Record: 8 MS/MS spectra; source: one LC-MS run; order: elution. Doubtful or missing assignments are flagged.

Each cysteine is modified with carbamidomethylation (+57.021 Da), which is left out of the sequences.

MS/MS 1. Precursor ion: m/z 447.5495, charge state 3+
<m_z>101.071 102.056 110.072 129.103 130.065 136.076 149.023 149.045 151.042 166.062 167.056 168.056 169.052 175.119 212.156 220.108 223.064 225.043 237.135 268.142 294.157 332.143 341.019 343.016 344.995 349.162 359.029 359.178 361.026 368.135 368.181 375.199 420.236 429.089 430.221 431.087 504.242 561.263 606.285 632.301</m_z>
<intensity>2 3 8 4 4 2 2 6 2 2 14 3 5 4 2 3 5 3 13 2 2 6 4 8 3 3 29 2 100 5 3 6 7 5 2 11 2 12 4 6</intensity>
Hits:
  HKWEQAGEAER: highly likely
Order taken from the database: H1-Q5, A9-E10
Assignments: 101.07 imm(Q), 102.06 imm(E), 110.07 imm(H), 175.12 y1, 375.20 y3, 504.24 y4, 561.26 y5, 632.30 y6

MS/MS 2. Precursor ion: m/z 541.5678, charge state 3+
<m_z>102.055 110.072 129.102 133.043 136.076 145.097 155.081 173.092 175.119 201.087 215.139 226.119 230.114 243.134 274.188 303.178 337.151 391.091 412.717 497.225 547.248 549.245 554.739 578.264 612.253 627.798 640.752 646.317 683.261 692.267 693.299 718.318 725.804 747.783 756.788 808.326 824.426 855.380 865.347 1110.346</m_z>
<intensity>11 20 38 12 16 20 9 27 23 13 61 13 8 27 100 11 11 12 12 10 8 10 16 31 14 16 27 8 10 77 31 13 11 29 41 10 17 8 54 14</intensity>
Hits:
  TAGIHGDCDDDKYR: highly likely
Order taken from the database: T1-A2, H5-Y13
Assignments: 110.07 imm(H), 133.04 imm(C(cam)), 136.08 imm(Y), 145.10 a2, 155.08 b2-H2O, 173.09 b2, 175.12 y1, 230.11 b3, 640.75 y10 2+, 725.80 y12 2+

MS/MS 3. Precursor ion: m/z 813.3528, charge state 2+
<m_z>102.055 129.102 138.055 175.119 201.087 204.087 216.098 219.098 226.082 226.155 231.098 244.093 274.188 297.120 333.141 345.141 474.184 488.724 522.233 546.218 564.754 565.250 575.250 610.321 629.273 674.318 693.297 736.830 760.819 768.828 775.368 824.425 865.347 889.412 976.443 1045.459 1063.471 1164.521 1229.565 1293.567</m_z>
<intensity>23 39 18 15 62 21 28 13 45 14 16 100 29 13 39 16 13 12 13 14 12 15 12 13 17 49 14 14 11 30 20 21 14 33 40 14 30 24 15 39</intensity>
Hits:
  KPDSM[Oxidation]VTNSSTENEA: almost certain
From protein: Cytoplasmic dynein 1 light intermediate chain 2 (Dync1li2, Q6PDL0)
Order taken from the database: K1-P2, D3-M5
Assignments: 102.06 imm(E), 201.09 y2-H2O, 216.10 internal TN, 219.10 y2, 226.08 internal EN-H2O, 226.16 b2, 231.10 internal TE, 244.09 internal EN, 333.14 y3, 345.14 internal TEN, 474.18 internal TENE, 488.72 b9 2+, 575.25 b5, 610.32 b6-CH4SO, 674.32 b6, 768.83 b14 2+, 775.37 b7, 889.41 b8, 976.44 b9, 1045.46 b10-H2O, 1063.47 b10, 1164.52 b11, 1229.57 b12-CH4SO, 1293.57 b12

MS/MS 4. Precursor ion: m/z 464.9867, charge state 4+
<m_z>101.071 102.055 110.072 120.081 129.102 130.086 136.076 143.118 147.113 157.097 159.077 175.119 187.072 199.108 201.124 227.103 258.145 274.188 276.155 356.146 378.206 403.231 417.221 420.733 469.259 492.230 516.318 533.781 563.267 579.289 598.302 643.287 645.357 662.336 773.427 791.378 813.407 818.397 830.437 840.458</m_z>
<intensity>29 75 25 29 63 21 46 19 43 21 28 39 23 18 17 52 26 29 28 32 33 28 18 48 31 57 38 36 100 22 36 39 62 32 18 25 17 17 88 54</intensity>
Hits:
  KRPEVTEPEEVASEEK: almost certain
From protein: Monocarboxylate transporter 4 (Slc16a3, P57787)
Order taken from the database: K1-E7, S13-E14
Assignments: 102.06 imm(E), 129.10 y1-H2O, 130.09 y1-NH3, 147.11 y1, 258.15 y2-H2O, 276.16 y2, 356.15 internal EPE, 420.73 b7 2+, 469.26 b8 2+, 492.23 y4, 533.78 b9 2+, 563.27 y5, 598.30 b10 2+, 662.34 y6, 791.38 y7, 840.46 b7

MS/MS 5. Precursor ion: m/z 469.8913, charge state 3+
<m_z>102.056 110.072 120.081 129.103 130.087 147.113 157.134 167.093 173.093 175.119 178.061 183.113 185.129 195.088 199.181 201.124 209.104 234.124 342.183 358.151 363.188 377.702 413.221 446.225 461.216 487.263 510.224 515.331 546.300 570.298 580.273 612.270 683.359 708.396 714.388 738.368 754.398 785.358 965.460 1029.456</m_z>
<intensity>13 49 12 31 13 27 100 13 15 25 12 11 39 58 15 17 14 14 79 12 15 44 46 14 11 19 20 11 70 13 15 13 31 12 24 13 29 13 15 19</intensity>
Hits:
  AIGHYDQLM[Oxidation]SEK: almost certain
From protein: Guanylate-binding protein 5 (Gbp5, Q8CFB4)
Order taken from the database: A1-I2, G3-H4, Y5-Q7, S10-E11
Assignments: 102.06 imm(E), 110.07 imm(H), 129.10 y1-H2O, 130.09 y1-NH3, 147.11 y1, 157.13 a2, 173.09 y3-H2O 2+, 185.13 b2, 358.15 internal GHY, 363.19 y3, 446.23 y4-CH4SO, 510.22 y4, 580.27 y10-CH4SO 2+, 612.27 y10 2+, 785.36 b7, 965.46 y8-CH4SO, 1029.46 y8

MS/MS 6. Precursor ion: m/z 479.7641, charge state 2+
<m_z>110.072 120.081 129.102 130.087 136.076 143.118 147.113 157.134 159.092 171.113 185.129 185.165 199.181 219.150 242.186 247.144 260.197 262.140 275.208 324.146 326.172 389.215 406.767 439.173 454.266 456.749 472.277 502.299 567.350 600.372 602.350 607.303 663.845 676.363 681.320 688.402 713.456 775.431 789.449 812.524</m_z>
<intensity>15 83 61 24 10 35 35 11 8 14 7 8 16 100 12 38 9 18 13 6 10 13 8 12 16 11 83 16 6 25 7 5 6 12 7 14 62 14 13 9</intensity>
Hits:
  QEVLNDLK: highly likely
Order taken from the database: Q1-V3, L4-D6
Assignments: 129.10 y1-H2O, 130.09 y1-NH3, 147.11 y1, 242.19 y2-H2O, 260.20 y2, 602.35 y5, 681.32 b6-H2O
Another precursor seems to contribute: FVIKPIDK/2 at m/z 480.30, with 247.14 b2, 262.14 y2, 472.28 y4, 600.37 y5, 713.46 y6, 812.52 y7

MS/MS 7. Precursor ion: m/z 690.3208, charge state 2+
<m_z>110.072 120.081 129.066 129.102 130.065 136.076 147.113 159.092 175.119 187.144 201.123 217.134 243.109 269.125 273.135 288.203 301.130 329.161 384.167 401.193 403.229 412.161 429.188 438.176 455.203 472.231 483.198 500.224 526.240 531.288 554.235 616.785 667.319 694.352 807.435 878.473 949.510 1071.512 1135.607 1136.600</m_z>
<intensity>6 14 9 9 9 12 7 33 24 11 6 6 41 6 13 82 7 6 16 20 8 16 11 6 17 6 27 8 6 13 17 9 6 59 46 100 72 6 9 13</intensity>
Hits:
  FPYM[Oxidation]VEWYTK: about even
Assignments: 120.08 imm(F), 129.10 y1-H2O, 136.08 imm(Y), 147.11 y1, 159.09 imm(W), 217.13 a2, 616.79 y9 2+, 1071.51 y8-CH4SO
Another precursor seems to contribute: AGNWAAIYQDIR/2 at m/z 689.35, with 129.07 b2, 175.12 y1, 243.11 b3, 288.20 y2, 403.23 y3, 429.19 b4, 500.22 b5, 531.29 y4, 694.35 y5, 807.44 y6, 878.47 y7, 949.51 y8

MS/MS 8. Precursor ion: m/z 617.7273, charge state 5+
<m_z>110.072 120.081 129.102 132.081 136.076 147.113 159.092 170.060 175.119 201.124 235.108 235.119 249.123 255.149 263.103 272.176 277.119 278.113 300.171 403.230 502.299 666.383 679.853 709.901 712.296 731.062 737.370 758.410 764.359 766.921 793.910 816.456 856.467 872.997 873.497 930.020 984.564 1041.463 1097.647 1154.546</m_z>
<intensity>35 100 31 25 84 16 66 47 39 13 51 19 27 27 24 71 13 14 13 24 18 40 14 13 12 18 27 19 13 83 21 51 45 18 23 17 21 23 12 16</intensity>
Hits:
  WILEHPESAYNLVNSPHLKPAWVLDR: almost certain
From protein: Glycogen debranching enzyme (Agl, F8VPN4)
Order taken from the database: W1-I2, L3-Y10, P16-H17, P20-W22, L24-D25
Assignments: 110.07 imm(H), 136.08 imm(Y), 159.09 imm(W), 175.12 y1, 235.11 internal AY, 235.12 internal HP, 272.18 a2, 278.11 internal YN, 300.17 b2, 403.23 y3, 502.30 y4, 666.38 y11 2+, 709.90 y12 2+, 766.92 y13 2+, 816.46 y14 2+, 856.47 y7, 873.00 y15 2+, 873.50 y15 2+ isotope, 930.02 y16 2+, 984.56 y8, 1097.65 y9

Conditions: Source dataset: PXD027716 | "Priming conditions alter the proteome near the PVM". Derived from Mus musculus. The study maps proteins near the Toxoplasma gondii parasitophorous vacuole membrane in infected mouse bone marrow-derived dendritic cells primed in different ways (unprimed, Pam3CSK4, IFN gamma, IFN gamma plus Pam3CSK4). Vacuole membrane regions or GBP2-positive vacuole regions were photo-biotinylated by AutoSTOMP, enriched and identified by label-free proteomics. Only one run is deposited here. Methanol-fixed infected cells (2 h post-infection) stained for GBP2 and T. gondii; AutoSTOMP 2-photon photo-biotinylation of target regions; urea/SDS lysis, streptavidin bead enrichment, SDS elution, trypsin digestion; label-free LC-MS/MS on Q Exactive HF. Recorded for this sample: strain: T. gondii ME49 expressing GFP and luciferase; material: bone marrow-derived dendritic cells; treatment: Toxoplasma gondii infection; time: 2 h post-infection. Protease: trypsin. Recorded with HCD fragmentation (instrument: Q Exactive HF).